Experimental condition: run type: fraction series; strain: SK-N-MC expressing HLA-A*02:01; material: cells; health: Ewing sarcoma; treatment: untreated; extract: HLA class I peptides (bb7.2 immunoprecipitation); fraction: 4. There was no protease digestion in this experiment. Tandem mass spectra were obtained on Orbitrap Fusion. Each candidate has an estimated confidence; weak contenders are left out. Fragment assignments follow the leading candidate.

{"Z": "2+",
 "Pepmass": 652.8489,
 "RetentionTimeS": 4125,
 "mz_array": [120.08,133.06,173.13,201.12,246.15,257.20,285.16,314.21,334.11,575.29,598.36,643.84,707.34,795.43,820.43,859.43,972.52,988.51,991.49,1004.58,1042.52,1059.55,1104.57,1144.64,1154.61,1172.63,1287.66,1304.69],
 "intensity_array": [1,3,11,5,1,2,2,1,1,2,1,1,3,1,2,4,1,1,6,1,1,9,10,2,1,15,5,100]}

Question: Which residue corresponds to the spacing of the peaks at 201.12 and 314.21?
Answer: The observed gap, 113.09, agrees with the residue mass of leucine or isoleucine (L/I), 113.08.

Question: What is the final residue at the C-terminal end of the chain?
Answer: Asparagine (N)

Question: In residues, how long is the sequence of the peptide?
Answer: Length: 12 residues.

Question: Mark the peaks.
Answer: 133.06 (y1 +N), 246.15 (y2 +L), 707.34 (y6), 820.43 (y7 +L), 991.49 (y9 +GN), 1104.57 (y10 +L), 201.12 (b2 +SI), 314.21 (b3 +L), 598.36 (b6 +GNL), 988.51 (b9 +KDM(ox)), 1059.55 (b10 +A), 1172.63 (b11 +L), 1042.52 (b10-NH3), 173.13 (a2), 1144.64 (a11), 643.84 (precursor-H2O++), 1304.69 (precursor), 285.16 (int(LGN)), 334.11 (int(DM(ox)A))

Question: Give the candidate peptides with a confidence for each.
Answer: SILGNLKDM(ox)ALN
Probability: 99%

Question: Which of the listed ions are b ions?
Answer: b2, b3, b6, b9, b10 and b11.

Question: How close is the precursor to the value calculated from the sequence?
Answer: The mass error is +2.0 ppm, as the calculated m/z is 652.8476.

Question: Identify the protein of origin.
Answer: Synaptosomal-associated protein 23 (SNAP23, O00161), residues 161 to 172.

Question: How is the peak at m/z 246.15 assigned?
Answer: m/z 246.15 is assigned as y2, that is, the last 2 residues (LN), charge 1+.